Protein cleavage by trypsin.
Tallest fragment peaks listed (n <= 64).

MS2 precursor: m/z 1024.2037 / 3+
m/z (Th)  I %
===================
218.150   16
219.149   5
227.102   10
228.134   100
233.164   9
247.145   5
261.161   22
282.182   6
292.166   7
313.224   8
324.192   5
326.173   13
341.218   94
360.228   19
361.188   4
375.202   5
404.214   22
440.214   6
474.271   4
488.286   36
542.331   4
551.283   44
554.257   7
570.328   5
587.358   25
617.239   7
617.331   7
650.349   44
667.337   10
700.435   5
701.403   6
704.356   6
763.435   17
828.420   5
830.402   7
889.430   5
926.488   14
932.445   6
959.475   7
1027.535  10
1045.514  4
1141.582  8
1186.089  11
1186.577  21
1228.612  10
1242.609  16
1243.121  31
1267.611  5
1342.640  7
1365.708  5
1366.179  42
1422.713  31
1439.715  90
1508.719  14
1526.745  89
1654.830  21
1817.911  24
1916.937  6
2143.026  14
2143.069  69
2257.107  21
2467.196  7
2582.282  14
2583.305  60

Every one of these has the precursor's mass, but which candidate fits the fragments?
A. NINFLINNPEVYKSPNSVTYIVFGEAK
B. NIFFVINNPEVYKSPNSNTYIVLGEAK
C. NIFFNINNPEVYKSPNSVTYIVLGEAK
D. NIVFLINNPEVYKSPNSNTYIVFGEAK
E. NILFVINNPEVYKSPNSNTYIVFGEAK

Option E.

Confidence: near certain
Peak assignments:
- 218.150: y2
- 219.149: internal-FV-CO
- 227.102: internal-PE
- 228.134: b2
- 233.164: internal-LF-CO
- 247.145: internal-FV
- 261.161: internal-LF
- 292.166: internal-YK
- 313.224: a3
- 324.192: b3-NH3
- 326.173: internal-PEV
- 341.218: b3
- 360.228: internal-LFV
- 404.214: y4
- 440.214: internal-NPEV
- 474.271: internal-FVIN
- 488.286: b4
- 551.283: y5
- 570.328: b5-NH3
- 587.358: b5
- 617.331: internal-PEVYK
- 650.349: y6
- 700.435: b6
- 704.356: internal-PEVYKS
- 763.435: y7
- 926.488: y8
- 1027.535: y9
- 1141.582: y10
- 1186.089: y21++
- 1228.612: y11
- 1242.609: y22++
- 1365.708: y24++
- 1439.715: y13
- 1508.719: y14-H2O
- 1526.745: y14
- 1654.830: y15
- 1817.911: y16
- 2143.069: y19
- 2257.107: y20
- 2467.196: y22-NH3
- 2583.305: y23